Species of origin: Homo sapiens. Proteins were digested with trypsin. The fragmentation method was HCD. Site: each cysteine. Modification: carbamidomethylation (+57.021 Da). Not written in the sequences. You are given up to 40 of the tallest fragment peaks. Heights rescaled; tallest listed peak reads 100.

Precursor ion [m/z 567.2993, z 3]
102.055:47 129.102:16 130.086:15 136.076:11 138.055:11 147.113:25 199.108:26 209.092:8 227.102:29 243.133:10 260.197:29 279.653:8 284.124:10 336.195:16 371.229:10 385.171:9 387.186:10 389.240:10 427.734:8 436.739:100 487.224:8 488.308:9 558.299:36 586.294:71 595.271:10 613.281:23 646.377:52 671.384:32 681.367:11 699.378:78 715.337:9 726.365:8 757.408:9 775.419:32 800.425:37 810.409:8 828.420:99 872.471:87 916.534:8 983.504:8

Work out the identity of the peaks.
102.06 is a(1); 129.10 is y(1)-H2O; 130.09 is y(1)-NH3; 147.11 is y(1); 199.11 is int(EP-CO); 209.09 is int(EP-H2O); 227.10 is int(EP); 243.13 is int(LE); 260.20 is y(2); 284.12 is int(PEG); 371.23 is y(3)-H2O; 385.17 is int(PEGT); 387.19 is int(EGTV); 389.24 is y(3); 427.73 is y(8)-H2O^2; 436.74 is y(8)^2; 487.22 is b(5); 488.31 is y(4); 558.30 is a(6); 586.29 is b(6); 613.28 is int(PEGTVE); 646.38 is y(6); 671.38 is a(7); 681.37 is b(7)-H2O; 699.38 is b(7); 757.41 is y(7)-H2O; 775.42 is y(7); 800.43 is a(8); 810.41 is b(8)-H2O; 828.42 is b(8); 872.47 is y(8); 983.50 is y(9)-H2O

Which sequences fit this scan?
ESRGGVLEPEGTVEIK (very strong, 99%)

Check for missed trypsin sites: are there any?
missed=1; after R3.

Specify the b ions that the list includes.
b5, b6, b7 and b8.

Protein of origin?
Acetyl-CoA carboxylase 2 (ACACB, O00763), residues 2223 to 2238.

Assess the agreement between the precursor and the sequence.
That is an error of -1.6 ppm, since the calculated m/z is 567.3002.